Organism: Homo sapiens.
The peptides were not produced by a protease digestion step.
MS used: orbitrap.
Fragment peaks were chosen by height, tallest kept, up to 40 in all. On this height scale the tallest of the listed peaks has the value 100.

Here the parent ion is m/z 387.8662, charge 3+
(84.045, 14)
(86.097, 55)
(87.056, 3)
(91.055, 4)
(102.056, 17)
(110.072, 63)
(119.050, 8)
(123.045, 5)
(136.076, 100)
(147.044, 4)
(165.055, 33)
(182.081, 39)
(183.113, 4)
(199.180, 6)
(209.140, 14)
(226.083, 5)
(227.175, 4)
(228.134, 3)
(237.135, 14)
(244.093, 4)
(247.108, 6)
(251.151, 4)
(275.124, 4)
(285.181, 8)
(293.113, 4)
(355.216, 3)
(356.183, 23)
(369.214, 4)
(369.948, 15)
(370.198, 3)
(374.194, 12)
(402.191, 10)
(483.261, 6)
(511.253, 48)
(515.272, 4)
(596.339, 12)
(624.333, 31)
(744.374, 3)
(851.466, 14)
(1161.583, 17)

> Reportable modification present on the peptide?
No, there is none to report.

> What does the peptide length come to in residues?
9 amino acid residues.

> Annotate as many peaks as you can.
  84.045 immonium E-H2O
  86.097 immonium L/I
  87.056 immonium N
  102.056 immonium E
  110.072 immonium H
  136.076 immonium Y
  182.081 y1+
  199.180 LI-CO internal
  209.140 a2+
  226.083 NE-H2O internal
  227.175 LI internal
  228.134 IN internal
  237.135 b2+
  244.093 NE internal
  251.151 HL internal
  275.124 HH internal
  293.113 y2-H2O+
  356.183 b3-H2O+
  369.214 b6++
  374.194 b3+
  483.261 a4+
  511.253 b4+
  596.339 a5+
  624.333 b5+
  851.466 b7+
  1161.583 precursor+

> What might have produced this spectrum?
1) HVHHLINEY, 99%

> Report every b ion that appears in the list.
b2, b3, b4, b5, b6 and b7.

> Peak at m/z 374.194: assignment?
m/z 374.194 is identified as b3+, representing the first 3 residues (HVH), charge 1+.

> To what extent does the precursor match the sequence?
Expected m/z 387.8648; deviation +3.5 ppm.

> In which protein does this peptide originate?
Mediator of RNA polymerase II transcription subunit 7 (MED7, O43513), residues 118 to 126.